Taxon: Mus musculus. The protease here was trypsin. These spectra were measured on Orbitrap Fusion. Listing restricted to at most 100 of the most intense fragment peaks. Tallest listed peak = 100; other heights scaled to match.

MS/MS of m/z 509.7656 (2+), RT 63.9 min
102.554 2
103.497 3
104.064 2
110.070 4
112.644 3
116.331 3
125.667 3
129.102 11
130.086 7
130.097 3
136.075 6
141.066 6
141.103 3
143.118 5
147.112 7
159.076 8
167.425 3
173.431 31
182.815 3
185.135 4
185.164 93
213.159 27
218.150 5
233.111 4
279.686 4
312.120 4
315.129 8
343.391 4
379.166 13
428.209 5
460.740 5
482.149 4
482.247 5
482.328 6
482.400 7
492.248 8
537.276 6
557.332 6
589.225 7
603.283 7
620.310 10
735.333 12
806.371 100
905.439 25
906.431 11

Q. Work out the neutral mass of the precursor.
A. 1017.517 Da, calculated as (m/z − 1.00728) × 2.

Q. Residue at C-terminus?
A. It is lysine (K).

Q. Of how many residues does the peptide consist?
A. 9 residues long.

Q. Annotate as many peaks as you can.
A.
y7+	806.371
a2+	185.164
b2+	213.159
y8+	905.439
y3+	379.166
y6+	735.333
y1-H2O+	129.102
y5+	620.310
y4+	492.248
int(ADQ)	315.129
y1+	147.112
y1-NH3+	130.086
y5-NH3+	603.283
y2+	218.150

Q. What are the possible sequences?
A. IVADQLC(cm)AK - high

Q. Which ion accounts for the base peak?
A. At m/z 806.371 the ion is y7+, which denotes the last 7 residues (ADQLCAK), charge 1+.

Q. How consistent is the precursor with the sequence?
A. That is an error of +0.2 ppm, since the calculated m/z is 509.7655.